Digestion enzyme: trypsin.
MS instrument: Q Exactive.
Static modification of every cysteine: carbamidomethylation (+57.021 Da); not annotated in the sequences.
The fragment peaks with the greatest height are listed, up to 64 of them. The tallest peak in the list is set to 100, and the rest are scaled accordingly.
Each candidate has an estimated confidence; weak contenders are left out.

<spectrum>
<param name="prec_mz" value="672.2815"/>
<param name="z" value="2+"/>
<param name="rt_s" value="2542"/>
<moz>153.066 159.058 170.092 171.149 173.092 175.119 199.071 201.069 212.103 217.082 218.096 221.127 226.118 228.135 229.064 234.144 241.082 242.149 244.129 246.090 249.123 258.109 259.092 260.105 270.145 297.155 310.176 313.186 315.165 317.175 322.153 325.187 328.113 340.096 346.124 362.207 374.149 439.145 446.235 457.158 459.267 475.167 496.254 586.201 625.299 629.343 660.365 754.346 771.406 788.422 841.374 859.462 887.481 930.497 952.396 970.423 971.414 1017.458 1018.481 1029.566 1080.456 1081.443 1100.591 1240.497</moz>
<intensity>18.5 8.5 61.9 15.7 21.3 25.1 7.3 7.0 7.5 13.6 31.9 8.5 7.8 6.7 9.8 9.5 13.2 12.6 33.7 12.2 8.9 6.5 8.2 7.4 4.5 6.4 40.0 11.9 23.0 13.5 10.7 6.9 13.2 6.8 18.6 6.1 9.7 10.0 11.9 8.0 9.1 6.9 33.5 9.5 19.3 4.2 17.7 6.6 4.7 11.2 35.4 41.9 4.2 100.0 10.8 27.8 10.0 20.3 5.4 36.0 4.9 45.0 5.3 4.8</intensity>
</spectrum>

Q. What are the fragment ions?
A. y(2) (310.176), y(3) (496.254), y(4) (625.299), y(5) (754.346), y(6) (841.374), y(7) (970.423), b(2) (246.090), b(3) (374.149), y(7)-H2O (952.396), y(8)-H2O (1080.456), y(8)-NH3 (1081.443), b(2)-NH3 (229.064), a(2) (218.096), int ESE-H2O (328.113), int ESE (346.124), int ESEE (475.167)

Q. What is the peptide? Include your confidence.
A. NMQESEEWYK, near certain

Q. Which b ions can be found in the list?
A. b2 and b3.

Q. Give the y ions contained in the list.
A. y2, y3, y4, y5, y6 and y7.

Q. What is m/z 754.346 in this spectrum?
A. m/z 754.346: y(5), the last 5 residues (EEWYK), charge 1+.

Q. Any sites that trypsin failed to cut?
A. No missed cleavages.